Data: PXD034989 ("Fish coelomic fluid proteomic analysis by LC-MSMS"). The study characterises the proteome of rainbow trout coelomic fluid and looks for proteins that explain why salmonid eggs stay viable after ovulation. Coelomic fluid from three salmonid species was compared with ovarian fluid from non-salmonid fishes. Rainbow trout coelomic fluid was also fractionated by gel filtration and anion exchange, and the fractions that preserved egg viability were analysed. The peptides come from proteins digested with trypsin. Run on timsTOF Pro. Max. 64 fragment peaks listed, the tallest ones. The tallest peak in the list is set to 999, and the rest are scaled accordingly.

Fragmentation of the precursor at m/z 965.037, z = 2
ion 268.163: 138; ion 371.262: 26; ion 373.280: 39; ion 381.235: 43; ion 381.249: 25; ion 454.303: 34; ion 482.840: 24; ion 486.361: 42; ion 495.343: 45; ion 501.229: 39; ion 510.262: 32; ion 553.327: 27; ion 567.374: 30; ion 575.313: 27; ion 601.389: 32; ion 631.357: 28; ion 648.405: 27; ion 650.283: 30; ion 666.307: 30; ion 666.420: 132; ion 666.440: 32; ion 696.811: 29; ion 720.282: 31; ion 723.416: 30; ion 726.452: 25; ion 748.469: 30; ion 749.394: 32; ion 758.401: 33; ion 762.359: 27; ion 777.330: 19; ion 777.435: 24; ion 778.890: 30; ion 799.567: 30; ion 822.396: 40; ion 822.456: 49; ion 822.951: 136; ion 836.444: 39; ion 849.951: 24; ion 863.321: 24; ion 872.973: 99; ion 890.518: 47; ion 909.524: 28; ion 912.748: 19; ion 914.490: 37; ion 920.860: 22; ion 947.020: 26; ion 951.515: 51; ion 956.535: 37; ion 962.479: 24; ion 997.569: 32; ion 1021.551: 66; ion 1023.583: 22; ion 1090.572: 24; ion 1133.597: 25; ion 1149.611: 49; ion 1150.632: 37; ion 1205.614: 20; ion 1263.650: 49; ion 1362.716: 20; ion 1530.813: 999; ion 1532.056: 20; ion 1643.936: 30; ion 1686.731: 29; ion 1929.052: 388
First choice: ALTLPAVNQASDFDLLLK
Estimated confidence: firm
Modified residues: none
Molecular formula: C88H145N21O27
Monoisotopic mass: 1928.0619 Da
Matched intensity: 62%
Backbone bonds with an ion: 11 of 17
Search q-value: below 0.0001
Neutral mass: 1928.059 Da
Peaks accounted for:
- b3-H2O+, 268.163
- y3+, 373.280
- b4-H2O+, 381.249
- y4+, 486.361
- int. PAVNQ, 510.262
- y10++, 575.313
- y5+, 601.389
- b7-H2O+, 648.405
- b7+, 666.420
- y6+, 748.469
- y15++, 822.456
- y16++, 872.973
- b9-H2O+, 890.518
- precursor-NH3++, 956.535
- y9+, 1021.551
- y10+, 1149.611
- y11+, 1263.650
- y12+, 1362.716
- y14+, 1530.813
- precursor+, 1929.052